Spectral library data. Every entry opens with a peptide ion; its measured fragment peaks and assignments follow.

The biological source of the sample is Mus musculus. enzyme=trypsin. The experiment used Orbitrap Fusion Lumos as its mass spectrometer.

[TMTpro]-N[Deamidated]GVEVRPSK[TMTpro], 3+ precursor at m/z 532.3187
- 175.119(255)
- 230.170(260)
- 233.180(107)
- 305.214(181) tag ion
- 318.206(112) y3^2
- 323.225(167)
- 357.167(160)
- 374.193(91)
- 388.288(107)
- 416.262(144)
- 420.241(622) b1
- 451.320(226) y1
- 461.166(69)
- 538.352(107) y2
- 541.307(70)
- 576.330(169) b3
- 635.405(503) y3
- 691.359(102)
- 705.375(561) b4
- 717.407(468)
- 733.910(120)
- 735.456(92)
- 774.477(70) y4-17
- 889.487(76)
- 890.574(663) y5
- 902.471(226)
- 906.483(270)
- 960.543(222) b6
- 1014.570(91)
- 1162.640(274)
- 1175.708(767) y8
- 1267.687(70)
- 1272.675(202)
- 1274.665(246)
- 1278.691(155)
- 1280.692(290)
- 1284.706(453)
- 1290.737(113)
- 1365.781(161)
- 1434.808(999)
ID confidence: almost certain, 99%

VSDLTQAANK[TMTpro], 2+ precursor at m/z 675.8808
- 187.107(54) b2
- 197.128(44) int LT-18
- 200.102(50) int QA
- 201.123(115) int DL-28
- 212.102(53) int TQ-18
- 215.138(55) int LT
- 229.117(57) int DL
- 230.113(167) int TQ
- 230.169(82)
- 284.123(280) b3-18
- 301.150(92) int TQA
- 302.134(517) b3
- 305.213(140) tag ion
- 312.154(83) int DLT-18
- 316.149(98) int SDL
- 325.186(44)
- 330.165(56) int DLT
- 381.176(49)
- 385.171(47)
- 387.222(139) a4
- 388.287(186)
- 399.186(231)
- 415.217(66) b4
- 417.197(87) int SDLT
- 451.318(482) y1
- 498.254(94) b5-18
- 516.265(59) b5
- 527.244(52)
- 548.335(78) y2-17
- 565.361(777) y2
- 616.292(58)
- 619.371(73) y3-17
- 636.398(999) y3
- 690.410(64) y4-17
- 707.434(887) y4
- 715.359(42) b7
- 817.481(124)
- 818.467(241) y5-17
- 835.492(303) y5
- 936.539(297) y6
ID confidence: almost certain, 99%

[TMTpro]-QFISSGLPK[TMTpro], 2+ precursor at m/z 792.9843
- 110.071(148)
- 175.118(122)
- 230.170(497)
- 233.180(165)
- 305.214(506) tag ion
- 319.193(79)
- 388.287(178)
- 402.230(97)
- 405.278(131) a1
- 433.272(456) b1
- 440.282(171)
- 451.319(489) y1
- 468.277(290)
- 548.372(999) y2
- 552.345(89) a2
- 566.345(96)
- 580.341(343) b2
- 617.274(115)
- 637.384(118)
- 643.388(112)
- 665.429(77) a3
- 693.424(220) b3
- 743.436(184)
- 745.332(107)
- 780.456(107) b4
- 805.508(91) y5
- 867.488(94) b5
- 870.513(95)
- 892.539(157) y6
- 896.479(75)
- 906.491(105) b6-18
- 924.509(272) b6
- 948.408(153)
- 953.549(94)
- 1009.597(126) a7
- 1037.594(296) b7
- 1066.634(144)
- 1134.472(187)
- 1424.651(187)
- 1429.844(222)
ID confidence: almost certain, 99%

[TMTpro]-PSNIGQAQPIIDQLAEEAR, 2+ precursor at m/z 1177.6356
- 115.086(124)
- 149.218(147)
- 175.119(356) y1
- 226.118(433)
- 230.170(208)
- 305.215(302) tag ion
- 317.193(193)
- 325.187(242)
- 331.391(107)
- 418.299(168)
- 446.236(133)
- 451.321(280)
- 489.301(107) b2
- 531.384(120)
- 603.341(280) b3
- 688.429(156) a4
- 704.383(105)
- 716.427(268) b4
- 773.454(104) b5
- 799.391(146) y7-17
- 816.421(470) y7
- 856.489(374)
- 901.508(218) b6
- 931.451(135) y8
- 972.545(145) b7
- 1008.513(105)
- 1044.561(381)
- 1100.606(193) b8
- 1143.636(193)
- 1169.136(130) prec-17^2
- 1169.614(105)
- 1254.666(527) y11
- 1310.716(105)
- 1325.724(121)
- 1351.738(120)
- 1368.747(999)
- 1440.790(130)
- 1453.769(184) y13
- 1589.881(149)
- 1638.841(183) y15
ID confidence: almost certain, 98%

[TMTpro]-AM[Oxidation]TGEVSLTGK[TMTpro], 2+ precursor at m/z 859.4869
- 149.199(63)
- 149.220(111)
- 175.118(79)
- 230.169(128)
- 233.179(70)
- 305.213(99) tag ion
- 348.254(73) a1
- 376.251(168) b1
- 451.318(66) y1
- 456.292(110)
- 459.285(59) b2-64
- 508.340(163) y2
- 602.414(62)
- 609.388(134) y3
- 722.471(80) y4
- 746.402(168) b5-64
- 795.446(61)
- 809.502(136) y5
- 810.396(107) b5
- 817.470(60)
- 845.462(67) b6-64
- 850.468(87)
- 909.464(86) b6
- 932.502(79) b7-64
- 996.491(69) b7
- 1003.625(77)
- 1045.575(67) b8-64
- 1094.639(111) y8
- 1100.672(65)
- 1195.683(63) y9
- 1228.737(96)
- 1278.711(71) y10-64
- 1492.828(128)
- 1493.827(309)
- 1556.819(65)
- 1558.798(67)
- 1560.834(75)
- 1562.836(156)
- 1653.961(999)
- 1700.942(174)
ID confidence: almost certain, 99%

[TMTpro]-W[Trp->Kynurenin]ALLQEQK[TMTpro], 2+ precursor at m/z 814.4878
- 162.120(146)
- 191.778(142)
- 206.021(142)
- 230.170(360)
- 233.180(235)
- 249.090(195)
- 285.426(190)
- 305.214(584) tag ion
- 310.126(161)
- 318.148(200)
- 321.209(642)
- 322.241(359)
- 385.724(195)
- 388.287(252)
- 402.783(202)
- 406.174(174)
- 422.789(179)
- 451.322(526) y1
- 495.289(264) b1
- 562.352(194) y2-17
- 566.325(608) b2
- 576.305(230)
- 579.377(442) y2
- 619.337(649)
- 624.552(192)
- 679.409(485) b3
- 708.422(234) y3
- 770.447(250)
- 782.400(999)
- 793.500(274)
- 820.452(232)
- 890.000(190)
- 895.481(623)
- 950.568(370)
- 966.523(509)
- 1151.598(305)
- 1178.658(202)
- 1467.832(339)
- 1468.818(681)
- 1471.837(481)
ID confidence: highly likely, 90%